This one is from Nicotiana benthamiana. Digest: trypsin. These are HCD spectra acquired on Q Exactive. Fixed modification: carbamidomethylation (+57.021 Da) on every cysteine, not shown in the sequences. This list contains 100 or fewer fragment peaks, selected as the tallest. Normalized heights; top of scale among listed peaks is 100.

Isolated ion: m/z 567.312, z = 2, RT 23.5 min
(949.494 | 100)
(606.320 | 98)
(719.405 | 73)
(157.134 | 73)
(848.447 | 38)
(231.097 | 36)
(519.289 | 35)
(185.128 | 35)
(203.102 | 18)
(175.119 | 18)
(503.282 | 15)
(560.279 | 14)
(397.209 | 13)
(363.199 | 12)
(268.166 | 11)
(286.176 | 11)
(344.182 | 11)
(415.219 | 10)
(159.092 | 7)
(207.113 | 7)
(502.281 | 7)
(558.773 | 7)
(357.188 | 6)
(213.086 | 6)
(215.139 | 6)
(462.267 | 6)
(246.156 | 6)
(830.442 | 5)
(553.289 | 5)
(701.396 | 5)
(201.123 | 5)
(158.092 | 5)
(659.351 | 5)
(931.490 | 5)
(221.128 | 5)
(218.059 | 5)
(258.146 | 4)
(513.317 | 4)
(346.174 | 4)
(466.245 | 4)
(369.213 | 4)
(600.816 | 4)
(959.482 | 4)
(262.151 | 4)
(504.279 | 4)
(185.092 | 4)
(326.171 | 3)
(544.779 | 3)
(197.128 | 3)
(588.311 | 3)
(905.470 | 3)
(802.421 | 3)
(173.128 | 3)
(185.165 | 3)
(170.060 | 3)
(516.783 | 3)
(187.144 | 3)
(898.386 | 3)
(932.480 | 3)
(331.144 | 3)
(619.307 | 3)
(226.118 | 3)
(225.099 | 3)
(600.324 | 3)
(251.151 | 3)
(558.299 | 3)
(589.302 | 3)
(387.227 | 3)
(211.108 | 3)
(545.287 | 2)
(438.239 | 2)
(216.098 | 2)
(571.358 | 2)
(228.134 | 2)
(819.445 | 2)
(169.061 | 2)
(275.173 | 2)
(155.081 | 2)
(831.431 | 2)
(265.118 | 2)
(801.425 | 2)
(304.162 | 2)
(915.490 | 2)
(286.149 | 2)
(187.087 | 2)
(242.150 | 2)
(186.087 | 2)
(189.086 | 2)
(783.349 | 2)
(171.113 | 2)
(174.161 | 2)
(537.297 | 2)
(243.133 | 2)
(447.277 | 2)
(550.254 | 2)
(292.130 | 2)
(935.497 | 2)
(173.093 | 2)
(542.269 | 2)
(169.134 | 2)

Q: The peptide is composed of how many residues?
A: 11 residues.

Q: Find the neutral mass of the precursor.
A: The value is 1132.609 Da, the product of (m/z − 1.00728) and 2.

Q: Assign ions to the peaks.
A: 175.119 = y1 +R | 262.151 = y2 +S | 363.199 = y3 +T | 462.267 = y4 +V | 519.289 = y5 +G | 606.320 = y6 +S | 719.405 = y7 +L | 848.447 = y8 +E | 949.494 = y9 +T | 185.128 = b2 +AI | 286.176 = b3 +T | 415.219 = b4 +E | 158.092 = y1-NH3 | 346.174 = y3-NH3 | 588.311 = y6-H2O | 701.396 = y7-H2O | 830.442 = y8-H2O | 931.490 = y9-H2O | 466.245 = y9-H2O^2 | 268.166 = b3-H2O | 397.209 = b4-H2O | 157.134 = a2 | 387.227 = a4 | 173.128 = LS-CO internal | 187.144 = IT-CO internal | 189.086 = TS internal | 197.128 = IT-H2O internal | 201.123 = LS internal | 203.102 = TE-CO internal | 213.086 = TE-H2O internal | 215.139 = IT internal | 231.097 = TE internal | 243.133 = EL internal | 258.146 = LSG internal | 326.171 = ITE-H2O internal | 344.182 = ITE internal

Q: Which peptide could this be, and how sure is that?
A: AITELSGVTSR [0.99]

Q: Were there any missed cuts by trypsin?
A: Zero missed sites.